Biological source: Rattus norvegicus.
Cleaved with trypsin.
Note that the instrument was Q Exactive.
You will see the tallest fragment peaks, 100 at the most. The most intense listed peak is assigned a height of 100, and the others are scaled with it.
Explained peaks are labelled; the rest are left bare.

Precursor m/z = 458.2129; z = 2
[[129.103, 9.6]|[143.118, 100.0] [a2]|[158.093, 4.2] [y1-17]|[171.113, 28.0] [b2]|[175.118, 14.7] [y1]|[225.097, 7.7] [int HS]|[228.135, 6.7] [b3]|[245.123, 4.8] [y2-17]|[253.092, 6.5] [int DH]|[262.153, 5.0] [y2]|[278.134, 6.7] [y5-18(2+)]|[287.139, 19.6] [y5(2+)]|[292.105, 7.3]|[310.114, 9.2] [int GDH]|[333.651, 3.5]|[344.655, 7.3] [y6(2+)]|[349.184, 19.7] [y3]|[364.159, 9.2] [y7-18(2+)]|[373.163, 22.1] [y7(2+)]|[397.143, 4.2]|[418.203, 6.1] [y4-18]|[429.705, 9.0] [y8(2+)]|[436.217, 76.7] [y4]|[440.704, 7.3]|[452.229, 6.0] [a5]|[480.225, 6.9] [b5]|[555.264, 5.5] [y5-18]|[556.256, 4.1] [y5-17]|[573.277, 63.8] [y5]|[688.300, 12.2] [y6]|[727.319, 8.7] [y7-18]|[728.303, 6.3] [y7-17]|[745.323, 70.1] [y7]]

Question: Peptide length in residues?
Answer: It has 9 residues.

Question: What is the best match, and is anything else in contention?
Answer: GLGDHSSSR [highly likely, 90%]

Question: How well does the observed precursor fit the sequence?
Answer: theoretical_mz=458.2176; error=-10.2 ppm.

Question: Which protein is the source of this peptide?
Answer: Sorbin and SH3 domain-containing protein 2 (Sorbs2, O35413), residues 363 to 371.

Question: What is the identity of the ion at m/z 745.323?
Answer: The peak at m/z 745.323 is assigned to y7, which represents the last 7 residues (GDHSSSR), charge 1+.

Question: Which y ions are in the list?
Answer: y1, y2, y3, y4, y5, y6, y7 and y8.